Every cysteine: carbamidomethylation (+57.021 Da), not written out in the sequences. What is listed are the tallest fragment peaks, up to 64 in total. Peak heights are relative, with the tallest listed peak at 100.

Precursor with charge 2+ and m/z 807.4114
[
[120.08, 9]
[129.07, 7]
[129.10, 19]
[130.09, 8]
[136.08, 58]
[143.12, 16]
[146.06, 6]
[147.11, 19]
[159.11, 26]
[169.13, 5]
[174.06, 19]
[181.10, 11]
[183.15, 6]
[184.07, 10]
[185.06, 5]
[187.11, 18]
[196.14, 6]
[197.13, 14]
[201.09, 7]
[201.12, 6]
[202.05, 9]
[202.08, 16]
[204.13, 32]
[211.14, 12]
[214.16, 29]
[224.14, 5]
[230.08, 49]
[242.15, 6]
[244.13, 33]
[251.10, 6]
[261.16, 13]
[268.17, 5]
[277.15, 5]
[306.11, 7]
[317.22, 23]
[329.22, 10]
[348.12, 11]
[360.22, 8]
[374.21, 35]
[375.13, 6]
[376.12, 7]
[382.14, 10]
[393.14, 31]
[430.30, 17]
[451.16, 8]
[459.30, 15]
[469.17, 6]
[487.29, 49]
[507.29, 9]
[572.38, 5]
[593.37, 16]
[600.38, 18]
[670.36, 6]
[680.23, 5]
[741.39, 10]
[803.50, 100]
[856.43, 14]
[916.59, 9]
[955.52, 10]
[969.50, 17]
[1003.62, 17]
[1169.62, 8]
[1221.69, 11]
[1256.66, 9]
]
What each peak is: y1 147.11; y2 204.13; y3 317.22; y4 430.30; y5 593.37; y7 803.50; y8 916.59; y9 1003.62; y10 1221.69; b2 230.08; b3 393.14; y1-H2O 129.10; y1-NH3 130.09; y2-NH3 187.11; y12-H2O²⁺ 741.39; b3-H2O 375.13; b3-NH3 376.12; b5-H2O 680.23; a2 202.08; int. IP-CO 183.15; int. SI 201.12; int. IP 211.14; int. LY 277.15; int. W[Dioxidation]S 306.11; int. PLY 374.21; int. YW[Dioxidation] 382.14; int. YW[Dioxidation]S-H2O 451.16; int. YW[Dioxidation]S 469.17; int. IPLY 487.29; int. PLYLI 600.38; imm(Y) 136.08
Ranked matches:
* NDYW[Dioxidation]SIPLYLIGK: 90%
Mods: dioxidation on W4
Chemical formula: C77H112N16O22
Theoretical neutral mass: 1612.8137 Da
Mass error: -3.4 ppm
Backbone bonds with an ion: 10 of 12
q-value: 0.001
Species: Spodoptera frugiperda
Residues whose order the peaks leave open: N1-D2, P7-L8

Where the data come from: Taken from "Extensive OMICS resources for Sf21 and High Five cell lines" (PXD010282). Organisms in this study: Spodoptera frugiperda and Trichoplusia ni. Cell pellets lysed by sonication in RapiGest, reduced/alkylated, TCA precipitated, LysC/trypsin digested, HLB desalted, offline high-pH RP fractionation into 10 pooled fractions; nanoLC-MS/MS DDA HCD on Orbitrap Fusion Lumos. The sample: strain: Sf21; material: cells; extract: tryptic peptides, high pH reversed-phase prefractionated; method: MaxQuant Andromeda peak list, HCD FTMS. The enzyme used for digestion was trypsin. Fragment m/z values are singly charged equivalents where a charge could be assigned, and as recorded otherwise.